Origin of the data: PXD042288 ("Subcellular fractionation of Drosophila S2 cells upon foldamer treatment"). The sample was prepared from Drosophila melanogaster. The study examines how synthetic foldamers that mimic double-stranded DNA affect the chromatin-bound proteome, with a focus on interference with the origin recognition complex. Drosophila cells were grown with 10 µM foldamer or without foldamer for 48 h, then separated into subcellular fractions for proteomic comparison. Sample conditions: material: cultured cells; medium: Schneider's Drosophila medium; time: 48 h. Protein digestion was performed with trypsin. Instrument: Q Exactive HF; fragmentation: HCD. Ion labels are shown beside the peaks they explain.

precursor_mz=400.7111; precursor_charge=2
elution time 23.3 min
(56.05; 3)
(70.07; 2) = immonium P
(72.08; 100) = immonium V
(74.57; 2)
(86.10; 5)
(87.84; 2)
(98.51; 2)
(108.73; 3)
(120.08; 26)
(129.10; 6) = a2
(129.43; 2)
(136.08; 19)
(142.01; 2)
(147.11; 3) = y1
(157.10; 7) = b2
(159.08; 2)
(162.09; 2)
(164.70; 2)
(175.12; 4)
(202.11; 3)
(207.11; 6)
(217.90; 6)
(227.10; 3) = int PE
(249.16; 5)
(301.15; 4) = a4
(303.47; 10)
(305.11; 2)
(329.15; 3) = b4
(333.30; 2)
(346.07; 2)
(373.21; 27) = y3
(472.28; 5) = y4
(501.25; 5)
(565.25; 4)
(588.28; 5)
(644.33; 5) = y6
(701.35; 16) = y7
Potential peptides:
#1 VGGDVPEK [secure]
Precursor mass error: +0.1 ppm; Share of listed intensity explained: 59%; Bond coverage: 5 of 7; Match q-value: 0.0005; Taxon: Drosophila melanogaster; Neutral mass: 799.408 Da; Stretches of unproven order: G3-D4, P6-E7